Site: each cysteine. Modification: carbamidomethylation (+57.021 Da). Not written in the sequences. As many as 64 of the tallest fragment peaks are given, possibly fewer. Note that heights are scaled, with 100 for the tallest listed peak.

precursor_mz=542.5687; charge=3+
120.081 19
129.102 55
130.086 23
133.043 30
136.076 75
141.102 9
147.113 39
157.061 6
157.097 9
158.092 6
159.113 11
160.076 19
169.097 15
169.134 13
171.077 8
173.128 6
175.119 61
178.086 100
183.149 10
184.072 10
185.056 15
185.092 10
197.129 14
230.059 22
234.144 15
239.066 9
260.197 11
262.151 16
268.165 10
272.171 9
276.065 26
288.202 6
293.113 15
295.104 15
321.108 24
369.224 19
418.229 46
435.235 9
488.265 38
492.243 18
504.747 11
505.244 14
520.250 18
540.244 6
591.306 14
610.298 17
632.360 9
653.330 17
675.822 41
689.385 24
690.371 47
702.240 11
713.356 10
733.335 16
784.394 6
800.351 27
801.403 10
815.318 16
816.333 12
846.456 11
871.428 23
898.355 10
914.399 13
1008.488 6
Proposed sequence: CDMEDERVVSTER
Probability: 99%
PTMs: only the fixed ones | Molecular formula: C62H104N20O27S2 | Precursor error: +1.3 ppm | Matched intensity: 25% | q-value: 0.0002 | From protein: Ras-related protein Rab-3C (Rab3c, P62823) | Protein positions: 145-157 | Residues the ladder does not order: E4-D5, E6-R7, S10-E12
Marked peaks: 175.119 -> y1, 492.243 -> y4, 591.306 -> y5, 690.371 -> y6, 488.265 -> y8(2+), 610.298 -> y10(2+), 675.822 -> y11(2+), 733.335 -> y12(2+), 276.065 -> b2, 158.092 -> y1-NH3, 133.043 -> a1

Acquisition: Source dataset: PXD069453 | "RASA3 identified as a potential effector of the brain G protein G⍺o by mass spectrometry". Species of origin: Mus musculus. The sample: material: whole brain lysate immunoprecipitate; treatment: anti-Gαo IP, GDP; dose: 100 µM nucleotide; extract: gel plug in-gel tryptic digest. Digestion was done with trypsin. Tandem mass spectra were obtained on Q Exactive Plus by means of HCD fragmentation.